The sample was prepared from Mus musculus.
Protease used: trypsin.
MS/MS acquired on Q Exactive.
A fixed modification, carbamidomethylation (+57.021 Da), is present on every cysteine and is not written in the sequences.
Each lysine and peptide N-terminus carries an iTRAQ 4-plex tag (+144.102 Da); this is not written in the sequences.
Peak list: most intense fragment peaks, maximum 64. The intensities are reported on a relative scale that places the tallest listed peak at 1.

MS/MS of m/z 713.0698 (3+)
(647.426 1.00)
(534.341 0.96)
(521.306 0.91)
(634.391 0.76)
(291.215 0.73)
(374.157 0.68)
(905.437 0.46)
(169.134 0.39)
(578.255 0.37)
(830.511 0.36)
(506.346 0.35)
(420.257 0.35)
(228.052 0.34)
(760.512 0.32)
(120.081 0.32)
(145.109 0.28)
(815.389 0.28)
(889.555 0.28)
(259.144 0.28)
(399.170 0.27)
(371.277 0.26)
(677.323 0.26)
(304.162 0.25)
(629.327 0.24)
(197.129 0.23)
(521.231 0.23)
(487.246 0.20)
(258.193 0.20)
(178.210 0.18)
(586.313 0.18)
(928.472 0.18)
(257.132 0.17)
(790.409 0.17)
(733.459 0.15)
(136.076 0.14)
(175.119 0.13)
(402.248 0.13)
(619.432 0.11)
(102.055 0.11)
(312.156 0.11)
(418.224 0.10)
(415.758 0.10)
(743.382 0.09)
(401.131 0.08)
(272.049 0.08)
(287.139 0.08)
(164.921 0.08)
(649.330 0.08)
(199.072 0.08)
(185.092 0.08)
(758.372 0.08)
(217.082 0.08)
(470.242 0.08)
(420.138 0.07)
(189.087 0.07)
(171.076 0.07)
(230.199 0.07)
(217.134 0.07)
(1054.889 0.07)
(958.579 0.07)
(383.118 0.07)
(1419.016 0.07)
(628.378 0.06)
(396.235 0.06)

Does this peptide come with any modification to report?
No, nothing to report.

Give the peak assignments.
| m/z | ion |
|---|---|
| 291.215 | y(1) |
| 420.257 | y(2) |
| 521.306 | y(3) |
| 634.391 | y(4) |
| 733.459 | y(5) |
| 830.511 | y(6) |
| 415.758 | y(6)²⁺ |
| 258.193 | b(1) |
| 371.277 | b(2) |
| 534.341 | b(3) |
| 647.426 | b(4) |
| 760.512 | b(5) |
| 889.555 | b(6) |
| 402.248 | y(2)-H2O |
| 958.579 | b(7)-H2O |
| 230.199 | a(1) |
| 506.346 | a(3) |
| 619.432 | a(4) |
| 169.134 | internal PV-CO |
| 171.076 | internal ST-H2O |
| 189.087 | internal ST |
| 197.129 | internal PV |
| 199.072 | internal ES-H2O |
| 217.082 | internal ES |
| 312.156 | internal DPV |
| 102.055 | immonium E |
| 136.076 | immonium Y |
| 145.109 | cleaved tag |

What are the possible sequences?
{"LLYLLESTDDPVITEK": 0.99}